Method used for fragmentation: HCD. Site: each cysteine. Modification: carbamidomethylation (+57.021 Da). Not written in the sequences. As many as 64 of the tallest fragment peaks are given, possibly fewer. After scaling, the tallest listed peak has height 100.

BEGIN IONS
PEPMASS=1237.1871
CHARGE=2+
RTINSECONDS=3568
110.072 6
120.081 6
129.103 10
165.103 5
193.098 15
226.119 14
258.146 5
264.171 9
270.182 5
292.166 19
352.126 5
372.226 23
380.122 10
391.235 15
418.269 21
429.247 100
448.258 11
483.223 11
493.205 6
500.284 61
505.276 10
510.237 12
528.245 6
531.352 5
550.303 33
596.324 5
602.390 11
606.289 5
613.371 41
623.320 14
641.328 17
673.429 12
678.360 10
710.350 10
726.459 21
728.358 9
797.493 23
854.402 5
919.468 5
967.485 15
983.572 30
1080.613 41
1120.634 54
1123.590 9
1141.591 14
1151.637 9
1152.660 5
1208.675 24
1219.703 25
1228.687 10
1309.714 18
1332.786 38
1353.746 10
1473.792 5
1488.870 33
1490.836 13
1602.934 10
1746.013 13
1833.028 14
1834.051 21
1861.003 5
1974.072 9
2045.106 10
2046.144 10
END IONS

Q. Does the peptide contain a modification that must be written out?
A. None.

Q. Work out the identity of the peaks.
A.
y3 +PQK	372.226
y4 +G	429.247
y5 +A	500.284
y6 +L	613.371
y7 +L	726.459
y8 +A	797.493
y9 +W	983.572
y10 +H	1120.634
y11 +V	1219.703
y12 +L	1332.786
y14 +GV	1488.870
y17 +GSL	1746.013
y18 +S	1833.028
y24 2+	1208.675
b6	528.245
b7 +L	641.328
b8 +S	728.358
b13	1141.591
b15 +LV	1353.746
b19	1861.003
b20 +L	1974.072
b21 +A	2045.106
y1-H2O	129.103
y2-NH3	258.146
b6-H2O	510.237
b7-H2O	623.320
b8-H2O	710.350
b10-H2O	854.402
b11-H2O	967.485
b13-H2O	1123.590
b16-NH3	1473.792
parent-NH3 2+	1228.687
internal PQ	226.119
internal LGV	270.182
imm. H	110.072

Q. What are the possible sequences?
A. GGQGDLLSGSLGVLVHWALLAGPQK
Confidence: firm

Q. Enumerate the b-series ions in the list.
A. b6, b7, b8, b13, b15, b19, b20 and b21.

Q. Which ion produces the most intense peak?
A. At m/z 429.247 the ion is y4, which denotes the last 4 residues (GPQK), charge 1+.

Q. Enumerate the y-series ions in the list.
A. y3, y4, y5, y6, y7, y8, y9, y10, y11, y12, y14, y17, y18 and y24.